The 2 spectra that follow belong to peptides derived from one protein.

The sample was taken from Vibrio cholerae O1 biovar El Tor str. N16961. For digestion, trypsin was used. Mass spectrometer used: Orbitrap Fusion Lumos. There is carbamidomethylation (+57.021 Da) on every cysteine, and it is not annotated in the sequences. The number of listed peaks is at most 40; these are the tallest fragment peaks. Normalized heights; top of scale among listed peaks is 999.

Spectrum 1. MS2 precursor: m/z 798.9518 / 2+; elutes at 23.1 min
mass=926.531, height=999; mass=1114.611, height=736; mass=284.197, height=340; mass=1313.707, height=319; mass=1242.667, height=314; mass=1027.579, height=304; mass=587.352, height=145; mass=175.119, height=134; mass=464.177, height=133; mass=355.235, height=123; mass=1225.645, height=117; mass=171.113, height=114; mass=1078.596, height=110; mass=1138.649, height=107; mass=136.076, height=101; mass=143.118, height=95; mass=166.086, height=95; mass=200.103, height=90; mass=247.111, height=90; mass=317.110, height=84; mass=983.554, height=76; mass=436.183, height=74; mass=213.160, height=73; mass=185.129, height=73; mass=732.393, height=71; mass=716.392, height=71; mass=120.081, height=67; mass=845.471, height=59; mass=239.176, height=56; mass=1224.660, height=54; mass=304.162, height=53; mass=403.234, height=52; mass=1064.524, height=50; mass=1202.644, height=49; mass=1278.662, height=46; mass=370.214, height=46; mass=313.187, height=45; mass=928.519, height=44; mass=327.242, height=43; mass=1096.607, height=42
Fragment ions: 175.119 (y1); 304.162 (y2); 403.234 (y3); 587.352 (y5); 716.392 (y6); 926.531 (y8); 1027.579 (y9); 1114.611 (y10); 1242.667 (y11); 1313.707 (y12); 171.113 (b2); 284.197 (b3); 355.235 (b4); 1096.607 (y10-H2O); 1224.660 (y11-H2O); 1225.645 (y11-NH3); 143.118 (a2); 327.242 (a4); 185.129 (internal-IA); 200.103 (internal-AQ); 213.160 (internal-LV); 313.187 (internal-IAQ)
Call: GLIAQSTPLEALVER [near certain, 99%]

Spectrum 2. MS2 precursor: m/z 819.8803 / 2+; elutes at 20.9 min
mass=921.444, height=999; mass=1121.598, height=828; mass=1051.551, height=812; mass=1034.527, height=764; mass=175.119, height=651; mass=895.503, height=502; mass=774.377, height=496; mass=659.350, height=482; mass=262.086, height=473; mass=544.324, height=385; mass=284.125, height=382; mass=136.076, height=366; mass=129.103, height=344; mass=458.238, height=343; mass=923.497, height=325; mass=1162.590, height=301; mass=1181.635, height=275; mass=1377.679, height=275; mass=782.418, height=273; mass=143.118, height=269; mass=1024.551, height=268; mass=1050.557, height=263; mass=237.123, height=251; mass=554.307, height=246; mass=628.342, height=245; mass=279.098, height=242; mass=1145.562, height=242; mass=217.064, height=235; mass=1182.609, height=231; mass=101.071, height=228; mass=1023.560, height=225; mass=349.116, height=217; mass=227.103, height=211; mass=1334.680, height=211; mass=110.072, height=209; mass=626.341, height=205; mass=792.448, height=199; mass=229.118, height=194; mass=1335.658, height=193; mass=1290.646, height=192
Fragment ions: 175.119 (y1); 544.324 (y4); 659.350 (y5); 774.377 (y6); 921.444 (y7); 1034.527 (y8); 1162.590 (y9); 1290.646 (y10); 1377.679 (y11); 262.086 (b2); 349.116 (b3); 1145.562 (y9-NH3); 101.071 (imm(Q))
Call: M[Oxidation]NSQQLFDDLQQR [near certain, 99%]

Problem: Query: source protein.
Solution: Tyrosine--tRNA ligase 1 (tyrS1, Q9KUQ0).

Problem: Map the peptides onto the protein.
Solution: MNSQQLFDDLQQR (1-13), GLIAQSTPLEALVER (14-28).

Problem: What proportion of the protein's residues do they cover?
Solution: 7% of the sequence (28 out of 426 residues).